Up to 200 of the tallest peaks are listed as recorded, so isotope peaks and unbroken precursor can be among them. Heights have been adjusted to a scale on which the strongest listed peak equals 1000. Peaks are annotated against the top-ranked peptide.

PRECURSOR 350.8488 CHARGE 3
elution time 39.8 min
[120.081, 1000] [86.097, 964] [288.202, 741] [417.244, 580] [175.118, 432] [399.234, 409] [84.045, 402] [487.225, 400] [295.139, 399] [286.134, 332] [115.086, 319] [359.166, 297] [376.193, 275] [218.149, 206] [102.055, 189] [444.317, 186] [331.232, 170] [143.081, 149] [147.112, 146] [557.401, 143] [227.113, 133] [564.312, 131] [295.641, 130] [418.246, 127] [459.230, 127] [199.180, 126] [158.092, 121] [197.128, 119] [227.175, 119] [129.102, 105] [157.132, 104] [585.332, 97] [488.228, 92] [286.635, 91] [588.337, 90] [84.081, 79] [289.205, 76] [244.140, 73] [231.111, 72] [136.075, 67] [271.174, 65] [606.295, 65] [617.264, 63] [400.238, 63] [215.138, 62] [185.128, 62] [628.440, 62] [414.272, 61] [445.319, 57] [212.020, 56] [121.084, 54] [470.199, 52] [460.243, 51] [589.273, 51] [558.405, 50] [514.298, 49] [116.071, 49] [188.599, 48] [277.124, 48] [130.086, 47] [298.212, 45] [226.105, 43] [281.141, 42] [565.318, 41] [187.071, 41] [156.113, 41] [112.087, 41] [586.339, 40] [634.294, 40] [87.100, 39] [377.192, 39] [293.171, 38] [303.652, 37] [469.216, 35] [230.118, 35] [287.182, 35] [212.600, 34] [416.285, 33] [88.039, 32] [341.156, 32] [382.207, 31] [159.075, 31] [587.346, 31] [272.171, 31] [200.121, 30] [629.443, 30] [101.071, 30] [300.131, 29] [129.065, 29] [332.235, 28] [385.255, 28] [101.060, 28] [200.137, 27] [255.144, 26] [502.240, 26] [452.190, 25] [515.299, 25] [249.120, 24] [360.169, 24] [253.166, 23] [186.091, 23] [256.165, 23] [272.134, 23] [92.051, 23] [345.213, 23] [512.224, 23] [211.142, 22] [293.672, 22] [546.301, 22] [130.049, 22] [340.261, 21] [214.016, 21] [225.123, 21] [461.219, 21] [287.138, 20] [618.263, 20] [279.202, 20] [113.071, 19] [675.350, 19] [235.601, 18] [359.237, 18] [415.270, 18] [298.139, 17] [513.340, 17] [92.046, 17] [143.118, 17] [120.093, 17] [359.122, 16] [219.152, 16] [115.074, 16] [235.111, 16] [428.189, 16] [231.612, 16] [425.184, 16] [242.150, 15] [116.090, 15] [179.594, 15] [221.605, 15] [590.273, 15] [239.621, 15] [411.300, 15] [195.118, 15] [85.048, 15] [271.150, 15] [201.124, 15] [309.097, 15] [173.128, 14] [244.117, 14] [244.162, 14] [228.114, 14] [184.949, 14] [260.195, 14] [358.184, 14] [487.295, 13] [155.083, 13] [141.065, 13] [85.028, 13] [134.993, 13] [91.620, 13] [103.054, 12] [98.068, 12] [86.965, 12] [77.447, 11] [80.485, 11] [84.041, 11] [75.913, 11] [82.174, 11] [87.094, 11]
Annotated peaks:
* 175.118 = y1+ +R
* 288.202 = y2+ +I
* 417.244 = y3+ +E
* 564.312 = y4+ +F
* 244.140 = b2+ +SR
* 359.166 = b3+ +D
* 487.225 = b4+ +Q
* 244.117 = b4++
* 634.294 = b5+ +F
* 158.092 = y1-NH3+
* 271.174 = y2-NH3+
* 399.234 = y3-H2O+
* 200.121 = y3-H2O++
* 546.301 = y4-H2O+
* 675.350 = y5-NH3+
* 227.113 = b2-NH3+
* 341.156 = b3-H2O+
* 469.216 = b4-H2O+
* 470.199 = b4-NH3+
* 235.111 = b4-H2O++
* 235.601 = b4-NH3++
* 617.264 = b5-NH3+
* 459.230 = a4+
* 606.295 = a5+
* 272.134 = RD internal
* 84.045 = imm. E-H2O
* 86.097 = imm. L/I
* 88.039 = imm. D
* 101.071 = imm. Q
* 102.055 = imm. E
* 112.087 = imm. R-NH3
* 120.081 = imm. F
* 85.048 = imm. E-H2O isotope
* 87.100 = imm. L/I isotope
* 121.084 = imm. F isotope
* 289.205 = y2+ isotope
* 360.169 = b3+ isotope
* 400.238 = y3-H2O+ isotope
* 418.246 = y3+ isotope
* 488.228 = b4+ isotope
* 565.318 = y4+ isotope
* 618.263 = b5-NH3+ isotope
Likeliest peptide: SRDQFEIR
Certainty: confident
Modified residues: none
Theoretical neutral mass: 1049.5254 Da
Mass error: -0.8 ppm
Share of listed intensity explained: 53%
Stretches of unproven order: S1-R2

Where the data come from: Metaproteomics of free-living bacterioplankton (0.2–3 µm) during a North Sea spring phytoplankton bloom, sampled at 7 am and 9 pm on three consecutive days to resolve semi-diurnal changes, plus single morning samples six days before and four days after to capture longer-term changes. Each filter was analysed in replicate by gel fractionation LC-MS/MS. Recorded for this sample: organism: bacterioplankton community (unclassified bacteria); material: seawater, 0.2-3 µm filter fraction (free-living bacteria); setting: coastal North Sea, 1 m depth, spring phytoplankton bloom; time: sampling day 7; time of day: 9 pm (late); fraction: gel slice 19. The peptides result from digestion with trypsin. Instrument and fragmentation method: Q Exactive, HCD.